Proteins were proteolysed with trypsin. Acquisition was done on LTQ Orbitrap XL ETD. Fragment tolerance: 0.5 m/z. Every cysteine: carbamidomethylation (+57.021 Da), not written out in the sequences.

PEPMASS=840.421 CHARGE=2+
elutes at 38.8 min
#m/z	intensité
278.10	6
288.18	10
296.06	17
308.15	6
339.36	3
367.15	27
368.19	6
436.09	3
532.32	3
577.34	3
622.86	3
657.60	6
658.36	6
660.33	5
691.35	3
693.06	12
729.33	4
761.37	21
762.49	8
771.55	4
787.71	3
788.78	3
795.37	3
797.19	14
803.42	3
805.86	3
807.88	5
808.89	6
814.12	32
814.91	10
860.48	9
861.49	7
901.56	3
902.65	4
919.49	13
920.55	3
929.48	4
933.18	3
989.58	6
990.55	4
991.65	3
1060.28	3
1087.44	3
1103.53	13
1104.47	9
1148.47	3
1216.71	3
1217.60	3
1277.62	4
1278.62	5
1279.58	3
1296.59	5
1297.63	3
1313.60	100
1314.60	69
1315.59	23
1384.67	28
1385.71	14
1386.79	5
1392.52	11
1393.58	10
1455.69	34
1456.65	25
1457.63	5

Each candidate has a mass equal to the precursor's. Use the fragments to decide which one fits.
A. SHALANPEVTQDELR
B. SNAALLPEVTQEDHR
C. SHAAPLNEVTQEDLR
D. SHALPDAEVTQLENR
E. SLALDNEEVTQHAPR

Option: C; peptide: SHAAPLNEVTQEDLR.

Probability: 0.99
Peaks accounted for: 278.10 b3-H2O, 288.18 y2, 296.06 b3, 367.15 b4, 368.19 b4 M+1, 532.32 y4, 577.34 b6, 660.33 y5, 691.35 b7, 693.06 y12++, 761.37 y6, 762.49 y6 M+1, 797.19 y14++, 803.42 b8-NH3, 860.48 y7, 901.56 b9-H2O, 919.49 b9, 920.55 b9 M+1, 989.58 y8, 990.55 y8 M+1, 1103.53 y9, 1104.47 y9 M+1, 1148.47 b11, 1216.71 y10, 1277.62 b12, 1296.59 y11-NH3, 1297.63 y11-NH3 M+1, 1313.60 y11, 1314.60 y11 M+1, 1384.67 y12, 1385.71 y12 M+1, 1392.52 b13, 1393.58 b13 M+1, 1455.69 y13, 1456.65 y13 M+1